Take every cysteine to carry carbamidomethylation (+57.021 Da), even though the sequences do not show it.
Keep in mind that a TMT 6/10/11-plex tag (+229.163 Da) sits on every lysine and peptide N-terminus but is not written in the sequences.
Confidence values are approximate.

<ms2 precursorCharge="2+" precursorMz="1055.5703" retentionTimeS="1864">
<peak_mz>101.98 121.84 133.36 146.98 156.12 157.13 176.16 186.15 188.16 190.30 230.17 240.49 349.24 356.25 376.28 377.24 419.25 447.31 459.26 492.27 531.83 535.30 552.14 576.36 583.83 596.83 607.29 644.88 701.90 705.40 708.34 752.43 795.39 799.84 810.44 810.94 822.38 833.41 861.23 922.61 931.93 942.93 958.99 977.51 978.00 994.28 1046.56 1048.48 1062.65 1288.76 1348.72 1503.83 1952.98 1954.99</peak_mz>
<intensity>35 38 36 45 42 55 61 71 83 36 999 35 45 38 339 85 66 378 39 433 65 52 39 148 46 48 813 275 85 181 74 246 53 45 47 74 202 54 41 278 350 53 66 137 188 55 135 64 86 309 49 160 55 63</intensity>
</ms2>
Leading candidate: FDDTNPEKEEAK
P(correct): 0.99
Mods: only the fixed ones | Precursor mass error: +2.9 ppm | Intensity explained: 67% | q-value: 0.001 | Source protein: Glutamine--tRNA ligase (Qars1, Q8BML9) | Position in protein: 302-313 | Measured neutral mass: 2109.126 Da | Residues the ladder does not order: P6-E7
What each peak is: y1 = 376.28, y2 = 447.31, y3 = 576.36, y4 = 705.40, y5 = 1062.65, y7 = 1288.76, y7^2+ = 644.88, y8^2+ = 701.90, y9 = 1503.83, y9^2+ = 752.43, b1 = 377.24, b2 = 492.27, b3 = 607.29, b4 = 708.34, b5 = 822.38, b7 = 1048.48, a1 = 349.24, p-H2O^2+ = 1046.56, whole tag = 230.17

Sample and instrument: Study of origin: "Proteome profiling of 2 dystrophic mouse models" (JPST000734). Source organism: Mus musculus. Recorded for this sample: strain: C57BL/6 background; material: tibialis anterior muscle; health: mixed: healthy and Duchenne muscular dystrophy models; multiplexed genotypes: wild type, mdx, mdx52 (3 mice each); fraction: IEF fraction 28. Proteins were proteolysed with trypsin. Note that the data were acquired on Q Exactive with HCD fragmentation.